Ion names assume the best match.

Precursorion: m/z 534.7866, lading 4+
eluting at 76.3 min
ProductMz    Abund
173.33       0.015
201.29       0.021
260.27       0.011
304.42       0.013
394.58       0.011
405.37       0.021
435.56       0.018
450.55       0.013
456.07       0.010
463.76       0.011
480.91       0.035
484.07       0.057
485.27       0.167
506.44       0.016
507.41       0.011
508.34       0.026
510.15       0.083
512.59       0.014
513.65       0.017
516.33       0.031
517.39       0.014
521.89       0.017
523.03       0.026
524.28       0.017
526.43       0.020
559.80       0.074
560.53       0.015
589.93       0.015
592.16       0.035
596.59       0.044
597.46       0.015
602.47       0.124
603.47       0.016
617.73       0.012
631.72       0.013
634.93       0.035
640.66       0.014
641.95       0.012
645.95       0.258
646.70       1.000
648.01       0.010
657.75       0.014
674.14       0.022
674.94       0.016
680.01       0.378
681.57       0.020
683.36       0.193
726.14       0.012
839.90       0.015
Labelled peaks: a6 (602.47), y11^2 (680.01)
Sequence: GFVVRAM(+15.99)TLEDIQTREVR - 0.90
Formula: C91H154N28O29S; Calculated monoisotopic mass: 2135.1157 Da; Bonds covered: 1 of 17; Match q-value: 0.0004; Protein: Tyrosine-protein phosphatase non-receptor type 13 (PTPN13, Q12923); Protein positions: 2349-2366; Organism: Homo sapiens; Order not fixed by the main ion series: G1-M7, T8-R18

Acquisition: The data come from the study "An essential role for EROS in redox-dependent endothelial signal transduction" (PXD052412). This one is from Homo sapiens. Sample details: strain: HUVEC; material: cells. Digested with trypsin. Run on LTQ Orbitrap Elite, fragmented with CID. Fragment masses are of low resolution, good to about 0.5 m/z.